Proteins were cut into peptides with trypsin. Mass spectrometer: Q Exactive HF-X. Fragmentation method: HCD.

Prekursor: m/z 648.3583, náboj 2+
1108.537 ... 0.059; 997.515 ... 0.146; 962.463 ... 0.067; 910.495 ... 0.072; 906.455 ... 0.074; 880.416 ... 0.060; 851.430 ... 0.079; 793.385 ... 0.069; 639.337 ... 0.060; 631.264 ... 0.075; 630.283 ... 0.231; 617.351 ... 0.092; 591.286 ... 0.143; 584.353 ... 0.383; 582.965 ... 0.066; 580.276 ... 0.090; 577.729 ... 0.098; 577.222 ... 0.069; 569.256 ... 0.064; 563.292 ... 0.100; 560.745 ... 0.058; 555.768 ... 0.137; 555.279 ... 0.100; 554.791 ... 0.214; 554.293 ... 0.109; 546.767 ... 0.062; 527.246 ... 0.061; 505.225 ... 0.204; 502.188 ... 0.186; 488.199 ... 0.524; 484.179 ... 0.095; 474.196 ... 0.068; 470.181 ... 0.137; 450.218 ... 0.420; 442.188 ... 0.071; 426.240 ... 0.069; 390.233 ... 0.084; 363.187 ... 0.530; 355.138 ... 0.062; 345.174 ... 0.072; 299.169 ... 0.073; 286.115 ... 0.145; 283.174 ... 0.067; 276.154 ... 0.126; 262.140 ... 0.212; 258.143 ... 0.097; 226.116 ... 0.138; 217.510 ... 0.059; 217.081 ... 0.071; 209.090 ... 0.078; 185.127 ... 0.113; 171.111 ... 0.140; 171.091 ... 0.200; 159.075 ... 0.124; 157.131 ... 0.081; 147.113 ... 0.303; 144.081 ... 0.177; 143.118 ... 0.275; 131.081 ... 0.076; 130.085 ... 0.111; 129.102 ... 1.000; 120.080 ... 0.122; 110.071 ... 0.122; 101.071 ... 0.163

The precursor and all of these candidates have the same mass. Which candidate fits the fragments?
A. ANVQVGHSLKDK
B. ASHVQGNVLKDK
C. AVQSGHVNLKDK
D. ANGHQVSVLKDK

Select C (AVQSGHVNLKDK). Matched b and y ions: 4 for A, 6 for B, 9 for C and 4 for D.

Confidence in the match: 0.99
What each peak is: imm. Q (101.07) | imm. H (110.07) | y1-H2O (129.10) | y1-NH3 (130.09) | a2 (143.12) | y1 (147.11) | b2 (171.11) | y2 (262.14) | b3 (299.17) | y3 (390.23) | y10-H2O++ (554.29) | y10-NH3++ (554.79) | y10++ (563.29) | b6 (580.28) | y5 (617.35) | parent-H2O++ (639.34) | b8 (793.39) | b9 (906.46) | y8 (910.50) | y9 (997.52)